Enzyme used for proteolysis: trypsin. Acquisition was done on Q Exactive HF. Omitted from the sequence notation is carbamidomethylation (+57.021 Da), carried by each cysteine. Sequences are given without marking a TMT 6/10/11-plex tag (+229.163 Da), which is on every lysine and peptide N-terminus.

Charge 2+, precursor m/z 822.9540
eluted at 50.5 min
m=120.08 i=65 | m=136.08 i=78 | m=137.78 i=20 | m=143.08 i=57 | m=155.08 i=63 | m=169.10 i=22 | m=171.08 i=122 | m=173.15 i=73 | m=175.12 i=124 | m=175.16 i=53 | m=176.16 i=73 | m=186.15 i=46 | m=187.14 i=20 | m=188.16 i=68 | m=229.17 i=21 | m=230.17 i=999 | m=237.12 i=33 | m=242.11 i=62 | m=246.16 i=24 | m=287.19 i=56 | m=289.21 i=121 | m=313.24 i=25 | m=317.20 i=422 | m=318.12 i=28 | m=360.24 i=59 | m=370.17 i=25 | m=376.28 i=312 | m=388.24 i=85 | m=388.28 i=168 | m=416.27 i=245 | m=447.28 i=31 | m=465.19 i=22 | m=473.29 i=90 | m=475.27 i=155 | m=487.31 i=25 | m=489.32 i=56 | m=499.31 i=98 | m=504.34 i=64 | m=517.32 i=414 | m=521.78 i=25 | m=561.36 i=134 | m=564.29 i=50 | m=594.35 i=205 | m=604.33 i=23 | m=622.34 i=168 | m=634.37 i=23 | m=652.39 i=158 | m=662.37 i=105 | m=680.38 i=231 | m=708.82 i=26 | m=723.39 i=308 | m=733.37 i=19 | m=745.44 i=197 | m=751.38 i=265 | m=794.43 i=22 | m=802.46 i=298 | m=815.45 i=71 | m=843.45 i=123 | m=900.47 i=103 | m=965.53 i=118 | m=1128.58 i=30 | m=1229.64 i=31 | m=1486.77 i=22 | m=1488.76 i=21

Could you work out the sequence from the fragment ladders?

The precursor sits at m/z 822.9540 with charge 2+, so the neutral mass is 1643.893 Da.

The y series is read from the C-terminus and starts from water plus a proton (19.018):
y1 376.28: +357.26 = K(+229.16)
y2 504.34: +128.06 = Q
y3 561.36: +57.02 = G
y5 745.44: +184.08 = tentatively P + S, order unknown
y6 802.46: +57.02 = G
y7 965.53: +163.07 = Y
y8 1128.58: +163.05 = Y
y9 1229.64: +101.06 = T
What is left from the last y ion to MH+: 415.26 = tentatively W, or S + V, after taking off the terminal +229.16, order unknown

We read the b series from the N-terminus, starting from a proton (1.007):
b1 317.20: +316.19 = S with the terminal +229.16
b2 416.27: +99.07 = V
b3 517.32: +101.05 = T
b4 680.38: +163.06 = Y
b5 843.45: +163.07 = Y
b6 900.47: +57.02 = G

Sequence with mass gaps: SVTYYG(184.08 Da)GQK.

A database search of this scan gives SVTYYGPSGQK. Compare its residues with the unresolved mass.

- PS: calculated 184.085, observed 184.08
Whole peptide: calculated 1643.892 Da, measured 1643.893.

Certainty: 99%
Fragment matches: cleaved tag at 230.17; b1 at 317.20; b3 at 517.32; y1 at 376.28; y6 at 802.46; b2 at 416.27; b4 at 680.38; y5 at 745.44; a2 at 388.28; a4 at 652.39; y3 at 561.36; b5 at 843.45; a1 at 289.21; y7 at 965.53; b4-18 at 662.37; b6 at 900.47; b3-18 at 499.31; immonium Y at 136.08; a5 at 815.45; y2 at 504.34; int GP at 155.08; int GPS at 242.11; a3 at 489.32; y9 at 1229.64; y8 at 1128.58; y2-17 at 487.31; int PSGQ at 370.17